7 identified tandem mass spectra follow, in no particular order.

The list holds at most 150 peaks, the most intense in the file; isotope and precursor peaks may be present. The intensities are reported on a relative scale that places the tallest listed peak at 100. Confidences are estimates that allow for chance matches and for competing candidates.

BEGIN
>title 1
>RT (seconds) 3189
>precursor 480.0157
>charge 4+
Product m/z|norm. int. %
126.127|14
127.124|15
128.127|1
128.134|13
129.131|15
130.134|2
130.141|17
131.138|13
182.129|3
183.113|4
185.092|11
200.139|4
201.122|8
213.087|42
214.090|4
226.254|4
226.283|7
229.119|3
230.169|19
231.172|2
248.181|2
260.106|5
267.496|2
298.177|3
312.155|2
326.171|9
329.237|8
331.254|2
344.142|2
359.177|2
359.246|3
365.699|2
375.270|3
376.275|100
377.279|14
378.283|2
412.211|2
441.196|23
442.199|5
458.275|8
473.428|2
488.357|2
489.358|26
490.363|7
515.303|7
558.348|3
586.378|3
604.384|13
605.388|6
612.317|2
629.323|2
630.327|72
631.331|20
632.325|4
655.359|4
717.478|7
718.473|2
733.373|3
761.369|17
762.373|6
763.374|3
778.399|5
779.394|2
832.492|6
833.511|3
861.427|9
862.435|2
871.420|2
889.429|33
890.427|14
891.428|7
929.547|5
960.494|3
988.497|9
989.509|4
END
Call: (+229.16)-VEGDMQVPDLDIK(+229.16)
Probability: 99%
Marked peaks: 376.275 y(1) +K(+229.16) | 489.358 y(2) +I | 604.384 y(3) +D | 717.478 y(4) +L | 832.492 y(5) +D | 929.547 y(6) +P | 365.699 y(11)(4+) | 329.237 b(1) +(+229.16)-V | 458.275 b(2) +E | 515.303 b(3) +G | 630.327 b(4) +D | 761.369 b(5) +M | 889.429 b(6) +Q | 988.497 b(7) +V | 359.246 y(1)-NH3 | 586.378 y(3)-H2O | 612.317 b(4)-H2O | 871.420 b(6)-H2O | 733.373 a(5) | 861.427 a(6) | 960.494 a(7) | 185.092 internal PD-CO | 201.122 internal DL-CO | 213.087 internal PD | 229.119 internal DL | 260.106 internal MQ | 312.155 internal VPD | 326.171 internal PDL | 344.142 internal DLD | 441.196 internal PDLD | 230.169 cleaved tag | 126.127 reporter | 127.124 reporter | 128.127 reporter | 128.134 reporter | 129.131 reporter | 130.134 reporter | 130.141 reporter | 131.138 reporter | 214.090 internal PD iso1 | 231.172 cleaved tag iso1 | 377.279 y(1) iso1 | 378.283 y(1) iso2 | 442.199 internal PDLD iso1 | 490.363 y(2) iso1 | 605.388 y(3) iso1 | 631.331 b(4) iso1 | 762.373 b(5) iso1 | 763.374 b(5) iso2 | 862.435 a(6) iso1 | 890.427 b(6) iso1 | 891.428 b(6) iso2

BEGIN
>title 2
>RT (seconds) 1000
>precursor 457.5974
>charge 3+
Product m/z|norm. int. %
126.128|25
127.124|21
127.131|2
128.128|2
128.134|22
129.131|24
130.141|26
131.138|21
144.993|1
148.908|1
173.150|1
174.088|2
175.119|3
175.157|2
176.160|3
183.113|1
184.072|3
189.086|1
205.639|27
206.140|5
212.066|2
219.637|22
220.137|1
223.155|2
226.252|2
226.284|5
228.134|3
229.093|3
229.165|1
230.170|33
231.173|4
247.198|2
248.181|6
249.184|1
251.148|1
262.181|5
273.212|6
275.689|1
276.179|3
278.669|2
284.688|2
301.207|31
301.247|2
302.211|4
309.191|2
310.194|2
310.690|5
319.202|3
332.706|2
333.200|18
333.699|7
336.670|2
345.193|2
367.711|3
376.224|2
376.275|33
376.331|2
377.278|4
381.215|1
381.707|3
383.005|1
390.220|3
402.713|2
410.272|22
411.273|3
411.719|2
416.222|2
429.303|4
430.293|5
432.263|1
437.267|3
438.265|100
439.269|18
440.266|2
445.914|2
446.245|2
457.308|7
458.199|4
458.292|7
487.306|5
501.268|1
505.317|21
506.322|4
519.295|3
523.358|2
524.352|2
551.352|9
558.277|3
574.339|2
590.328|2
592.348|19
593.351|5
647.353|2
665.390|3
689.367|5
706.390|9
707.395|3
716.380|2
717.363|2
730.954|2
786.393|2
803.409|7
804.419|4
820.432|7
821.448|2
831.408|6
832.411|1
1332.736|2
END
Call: (+229.16)-AHINNSEK(+229.16)
Probability: 99%
Marked peaks: 376.275 y(1) +K(+229.16) | 505.317 y(2) +E | 592.348 y(3) +S | 706.390 y(4) +N | 820.432 y(5) +N | 301.207 b(1) +(+229.16)-A | 438.265 b(2) +H | 219.637 b(2)(2+) | 551.352 b(3) +I | 276.179 b(3)(2+) | 665.390 b(4) +N | 333.200 b(4)(2+) | 390.220 b(5)(2+) +N | 487.306 y(2)-H2O | 574.339 y(3)-H2O | 689.367 y(4)-NH3 | 803.409 y(5)-NH3 | 381.215 b(5)-H2O(2+) | 381.707 b(5)-NH3(2+) | 273.212 a(1) | 410.272 a(2) | 523.358 a(3) | 223.155 internal HI-CO | 228.134 internal IN | 229.093 internal NN | 251.148 internal HI | 230.170 cleaved tag | 126.128 reporter | 127.124 reporter | 127.131 reporter | 128.128 reporter | 128.134 reporter | 129.131 reporter | 130.141 reporter | 131.138 reporter | 220.137 b(2)(2+) iso1 | 231.173 cleaved tag iso1 | 302.211 b(1) iso1 | 333.699 b(4)(2+) iso1 | 377.278 y(1) iso1 | 411.273 a(2) iso1 | 439.269 b(2) iso1 | 506.322 y(2) iso1 | 593.351 y(3) iso1 | 707.395 y(4) iso1 | 804.419 y(5)-NH3 iso1

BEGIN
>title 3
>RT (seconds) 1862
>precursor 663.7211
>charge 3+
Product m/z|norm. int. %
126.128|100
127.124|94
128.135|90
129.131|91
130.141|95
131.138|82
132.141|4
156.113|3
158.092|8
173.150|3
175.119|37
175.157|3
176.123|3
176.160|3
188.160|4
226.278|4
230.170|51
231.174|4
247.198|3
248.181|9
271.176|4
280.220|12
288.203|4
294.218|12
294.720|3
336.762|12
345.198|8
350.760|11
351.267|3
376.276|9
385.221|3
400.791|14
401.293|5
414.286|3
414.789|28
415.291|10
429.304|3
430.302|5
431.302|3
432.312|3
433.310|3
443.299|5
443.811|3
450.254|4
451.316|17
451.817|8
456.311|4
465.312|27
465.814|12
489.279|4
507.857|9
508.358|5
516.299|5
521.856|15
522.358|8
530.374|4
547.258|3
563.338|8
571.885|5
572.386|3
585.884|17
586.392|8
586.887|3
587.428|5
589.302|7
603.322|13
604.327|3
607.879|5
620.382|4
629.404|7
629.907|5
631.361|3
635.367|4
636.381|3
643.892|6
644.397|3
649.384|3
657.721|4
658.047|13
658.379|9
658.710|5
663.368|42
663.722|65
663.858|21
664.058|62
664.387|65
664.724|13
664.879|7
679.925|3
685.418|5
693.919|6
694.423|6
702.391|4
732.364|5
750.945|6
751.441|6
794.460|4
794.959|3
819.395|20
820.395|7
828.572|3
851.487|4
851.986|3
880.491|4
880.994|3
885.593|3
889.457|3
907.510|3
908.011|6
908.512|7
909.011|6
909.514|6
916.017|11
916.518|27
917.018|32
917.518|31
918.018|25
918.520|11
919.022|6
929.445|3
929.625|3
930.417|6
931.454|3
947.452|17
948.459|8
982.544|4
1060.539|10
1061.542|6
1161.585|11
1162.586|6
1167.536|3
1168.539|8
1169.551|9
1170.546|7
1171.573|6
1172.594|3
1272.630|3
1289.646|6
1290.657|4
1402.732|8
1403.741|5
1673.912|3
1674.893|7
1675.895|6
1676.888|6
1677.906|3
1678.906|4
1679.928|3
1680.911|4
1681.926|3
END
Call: (+229.16)-K(+229.16)LQTLQSENSNLR
Probability: 99%
Marked peaks: 175.119 y(1) +R | 288.203 y(2) +L | 489.279 y(4) +SN | 603.322 y(5) +N | 732.364 y(6) +E | 819.395 y(7) +S | 947.452 y(8) +Q | 1060.539 y(9) +L | 1161.585 y(10) +T | 1289.646 y(11) +Q | 1402.732 y(12) +L | 587.428 b(1) +(+229.16)-K(+229.16) | 294.218 b(1)(2+) | 350.760 b(2)(2+) +L | 828.572 b(3) +Q | 414.789 b(3)(2+) | 929.625 b(4) +T | 465.312 b(4)(2+) | 521.856 b(5)(2+) +L | 585.884 b(6)(2+) +Q | 629.404 b(7)(2+) +S | 693.919 b(8)(2+) +E | 750.945 b(9)(2+) +N | 794.460 b(10)(2+) +S | 851.487 b(11)(2+) +N | 158.092 y(1)-NH3 | 271.176 y(2)-NH3 | 385.221 y(3)-NH3 | 929.445 y(8)-H2O | 456.311 b(4)-H2O(2+) | 657.721 parent-H2O(3+) | 658.047 parent-NH3(3+) | 663.722 parent(3+) | 230.170 cleaved tag | 126.128 reporter | 127.124 reporter | 128.135 reporter | 129.131 reporter | 130.141 reporter | 131.138 reporter | 132.141 reporter iso1 | 176.123 y(1) iso1 | 231.174 cleaved tag iso1 | 294.720 b(1)(2+) iso1 | 415.291 b(3)(2+) iso1 | 465.814 b(4)(2+) iso1 | 522.358 b(5)(2+) iso1 | 604.327 y(5) iso1 | 629.907 b(7)(2+) iso1 | 658.379 parent-NH3(3+) iso1 | 658.710 parent-NH3(3+) iso2 | 664.058 parent(3+) iso1 | 664.387 parent(3+) iso2 | 664.724 parent(3+) iso3 | 694.423 b(8)(2+) iso1 | 751.441 b(9)(2+) iso1 | 794.959 b(10)(2+) iso1 | 820.395 y(7) iso1 | 851.986 b(11)(2+) iso1 | 948.459 y(8) iso1 | 1061.542 y(9) iso1 | 1162.586 y(10) iso1 | 1290.657 y(11) iso1 | 1403.741 y(12) iso1

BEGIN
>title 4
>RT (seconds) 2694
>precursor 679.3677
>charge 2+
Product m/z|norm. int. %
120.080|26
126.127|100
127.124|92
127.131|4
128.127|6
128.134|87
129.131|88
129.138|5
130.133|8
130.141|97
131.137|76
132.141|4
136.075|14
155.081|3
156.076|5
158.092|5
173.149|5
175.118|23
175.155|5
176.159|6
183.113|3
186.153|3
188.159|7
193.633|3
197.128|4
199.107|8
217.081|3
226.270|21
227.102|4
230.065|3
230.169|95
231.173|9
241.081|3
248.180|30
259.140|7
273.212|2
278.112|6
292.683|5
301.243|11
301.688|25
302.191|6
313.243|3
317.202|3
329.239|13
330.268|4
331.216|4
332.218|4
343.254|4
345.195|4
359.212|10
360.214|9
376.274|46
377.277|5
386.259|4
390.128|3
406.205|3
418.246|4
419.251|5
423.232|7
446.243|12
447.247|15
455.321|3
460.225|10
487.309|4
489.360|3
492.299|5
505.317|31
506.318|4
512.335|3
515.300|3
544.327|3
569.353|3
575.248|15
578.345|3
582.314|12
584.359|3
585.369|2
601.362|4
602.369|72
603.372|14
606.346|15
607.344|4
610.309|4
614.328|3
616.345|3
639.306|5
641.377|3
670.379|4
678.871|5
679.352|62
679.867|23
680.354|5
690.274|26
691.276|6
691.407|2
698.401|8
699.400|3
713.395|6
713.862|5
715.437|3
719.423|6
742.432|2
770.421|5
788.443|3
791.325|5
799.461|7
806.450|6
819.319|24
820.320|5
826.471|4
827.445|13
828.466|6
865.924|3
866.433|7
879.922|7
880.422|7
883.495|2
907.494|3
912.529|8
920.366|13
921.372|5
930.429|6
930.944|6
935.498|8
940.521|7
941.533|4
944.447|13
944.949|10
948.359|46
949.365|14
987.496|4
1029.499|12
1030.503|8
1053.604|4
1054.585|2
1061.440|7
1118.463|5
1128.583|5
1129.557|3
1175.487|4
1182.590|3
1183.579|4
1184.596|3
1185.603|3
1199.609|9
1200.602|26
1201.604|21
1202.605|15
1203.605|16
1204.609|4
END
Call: (+229.16)-VYNISEFTR
Probability: 99%
Marked peaks: 175.118 y(1) +R | 423.232 y(3) +FT | 639.306 y(5) +SE | 866.433 y(7) +NI | 1029.499 y(8) +Y | 329.239 b(1) +(+229.16)-V | 492.299 b(2) +Y | 606.346 b(3) +N | 719.423 b(4) +I | 806.450 b(5) +S | 935.498 b(6) +E | 158.092 y(1)-NH3 | 259.140 y(2)-NH3 | 406.205 y(3)-NH3 | 788.443 b(5)-H2O | 301.243 a(1) | 578.345 a(3) | 120.080 immonium F | 136.075 immonium Y | 230.169 cleaved tag | 126.127 reporter | 127.124 reporter | 127.131 reporter | 128.127 reporter | 128.134 reporter | 129.131 reporter | 129.138 reporter | 130.133 reporter | 130.141 reporter | 131.137 reporter | 132.141 reporter iso1 | 231.173 cleaved tag iso1 | 607.344 b(3) iso1 | 1030.503 y(8) iso1

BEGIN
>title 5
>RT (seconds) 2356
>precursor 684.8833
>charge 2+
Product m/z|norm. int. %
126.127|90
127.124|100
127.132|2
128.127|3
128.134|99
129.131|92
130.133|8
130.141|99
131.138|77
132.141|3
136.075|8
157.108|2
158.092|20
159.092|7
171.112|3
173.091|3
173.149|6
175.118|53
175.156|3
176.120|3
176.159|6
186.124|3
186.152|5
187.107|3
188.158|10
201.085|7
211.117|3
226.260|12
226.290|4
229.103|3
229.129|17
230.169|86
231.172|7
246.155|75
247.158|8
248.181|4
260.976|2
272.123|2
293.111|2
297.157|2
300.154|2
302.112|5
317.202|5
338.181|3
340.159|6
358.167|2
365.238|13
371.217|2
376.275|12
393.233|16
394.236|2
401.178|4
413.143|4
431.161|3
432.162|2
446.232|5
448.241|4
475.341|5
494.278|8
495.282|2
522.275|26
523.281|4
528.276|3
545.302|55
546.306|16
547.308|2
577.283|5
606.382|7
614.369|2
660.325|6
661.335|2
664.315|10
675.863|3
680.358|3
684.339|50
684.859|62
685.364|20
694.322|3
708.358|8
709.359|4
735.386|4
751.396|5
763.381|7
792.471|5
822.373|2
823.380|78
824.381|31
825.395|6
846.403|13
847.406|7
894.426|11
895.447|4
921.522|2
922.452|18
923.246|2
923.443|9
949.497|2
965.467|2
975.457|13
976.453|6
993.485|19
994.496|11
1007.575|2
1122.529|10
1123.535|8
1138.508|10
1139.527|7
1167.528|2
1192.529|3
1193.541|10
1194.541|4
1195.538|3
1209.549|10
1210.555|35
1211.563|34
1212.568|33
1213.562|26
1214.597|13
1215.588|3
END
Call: (+229.16)-SMESVMVK(+229.16)
Probability: 90%
Marked peaks: 376.275 y(1) +K(+229.16) | 475.341 y(2) +V | 606.382 y(3) +M | 792.471 y(5) +SV | 921.522 y(6) +E | 317.202 b(1) +(+229.16)-S | 448.241 b(2) +M | 577.283 b(3) +E | 664.315 b(4) +S | 763.381 b(5) +V | 894.426 b(6) +M | 993.485 b(7) +V | 735.386 a(5) | 230.169 cleaved tag | 126.127 reporter | 127.124 reporter | 127.132 reporter | 128.127 reporter | 128.134 reporter | 129.131 reporter | 130.133 reporter | 130.141 reporter | 131.138 reporter | 132.141 reporter iso1 | 231.172 cleaved tag iso1 | 994.496 b(7) iso1

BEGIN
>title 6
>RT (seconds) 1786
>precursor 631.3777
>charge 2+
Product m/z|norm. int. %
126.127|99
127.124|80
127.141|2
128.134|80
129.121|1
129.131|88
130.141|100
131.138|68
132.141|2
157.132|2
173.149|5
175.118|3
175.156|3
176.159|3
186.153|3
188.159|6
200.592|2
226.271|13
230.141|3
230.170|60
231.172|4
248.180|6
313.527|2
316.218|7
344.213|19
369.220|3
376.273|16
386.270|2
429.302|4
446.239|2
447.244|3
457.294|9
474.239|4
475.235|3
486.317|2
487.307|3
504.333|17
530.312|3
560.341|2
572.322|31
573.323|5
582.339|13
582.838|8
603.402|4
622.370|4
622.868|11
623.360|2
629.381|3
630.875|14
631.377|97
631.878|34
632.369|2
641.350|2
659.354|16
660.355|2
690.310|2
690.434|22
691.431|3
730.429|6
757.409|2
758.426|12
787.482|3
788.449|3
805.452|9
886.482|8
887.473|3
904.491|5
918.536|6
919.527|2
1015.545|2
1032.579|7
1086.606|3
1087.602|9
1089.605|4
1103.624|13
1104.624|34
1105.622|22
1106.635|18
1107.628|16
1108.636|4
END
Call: (+229.16)-NLDSVQK(+229.16)
Probability: 99%
Marked peaks: 376.273 y(1) +K(+229.16) | 504.333 y(2) +Q | 603.402 y(3) +V | 690.434 y(4) +S | 805.452 y(5) +D | 918.536 y(6) +L | 344.213 b(1) +(+229.16)-N | 457.294 b(2) +L | 572.322 b(3) +D | 659.354 b(4) +S | 758.426 b(5) +V | 886.482 b(6) +Q | 487.307 y(2)-NH3 | 641.350 b(4)-H2O | 316.218 a(1) | 429.302 a(2) | 730.429 a(5) | 622.370 parent-H2O(2+) | 622.868 parent-NH3(2+) | 631.377 parent(2+) | 230.170 cleaved tag | 126.127 reporter | 127.124 reporter | 128.134 reporter | 129.131 reporter | 130.141 reporter | 131.138 reporter | 132.141 reporter iso1 | 231.172 cleaved tag iso1 | 573.323 b(3) iso1 | 631.878 parent(2+) iso1 | 660.355 b(4) iso1 | 691.431 y(4) iso1

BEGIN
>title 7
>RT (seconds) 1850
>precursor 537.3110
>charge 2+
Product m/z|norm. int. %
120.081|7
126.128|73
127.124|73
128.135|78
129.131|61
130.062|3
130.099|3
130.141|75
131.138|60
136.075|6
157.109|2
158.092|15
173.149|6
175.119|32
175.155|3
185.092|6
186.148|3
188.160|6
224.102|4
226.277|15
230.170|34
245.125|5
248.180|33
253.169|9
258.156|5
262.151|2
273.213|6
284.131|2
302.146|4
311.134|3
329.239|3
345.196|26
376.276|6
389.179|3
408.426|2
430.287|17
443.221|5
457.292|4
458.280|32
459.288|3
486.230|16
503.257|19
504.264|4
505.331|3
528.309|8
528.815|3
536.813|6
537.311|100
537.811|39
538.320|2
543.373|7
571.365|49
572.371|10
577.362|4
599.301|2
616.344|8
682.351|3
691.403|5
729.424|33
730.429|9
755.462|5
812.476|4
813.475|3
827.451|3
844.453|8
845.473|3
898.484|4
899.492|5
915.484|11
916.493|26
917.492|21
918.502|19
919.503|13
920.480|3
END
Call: (+229.16)-DLLPSGSR
Probability: 99%
Marked peaks: 175.119 y(1) +R | 262.151 y(2) +S | 503.257 y(5) +PSG | 616.344 y(6) +L | 729.424 y(7) +L | 345.196 b(1) +(+229.16)-D | 458.280 b(2) +L | 571.365 b(3) +L | 812.476 b(6) +PSG | 157.109 y(1)-H2O | 158.092 y(1)-NH3 | 245.125 y(2)-NH3 | 302.146 y(3)-NH3 | 389.179 y(4)-NH3 | 486.230 y(5)-NH3 | 430.287 a(2) | 543.373 a(3) | 528.309 parent-H2O(2+) | 537.311 parent(2+) | 185.092 internal PS | 230.170 cleaved tag | 126.128 reporter | 127.124 reporter | 128.135 reporter | 129.131 reporter | 130.141 reporter | 131.138 reporter | 459.288 b(2) iso1 | 504.264 y(5) iso1 | 528.815 parent-H2O(2+) iso1 | 537.811 parent(2+) iso1 | 572.371 b(3) iso1 | 730.429 y(7) iso1 | 813.475 b(6) iso1

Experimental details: The biological source of the sample is Homo sapiens. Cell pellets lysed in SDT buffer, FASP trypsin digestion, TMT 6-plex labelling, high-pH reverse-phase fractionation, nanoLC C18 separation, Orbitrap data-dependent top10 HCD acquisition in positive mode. Recorded for this sample: strain: SaOS-2; material: osteosarcoma cells; tmt mix: MST4 overexpression and empty vector control, three replicates each. The protease here was trypsin. Tandem mass spectra were obtained on Orbitrap Fusion by means of HCD fragmentation.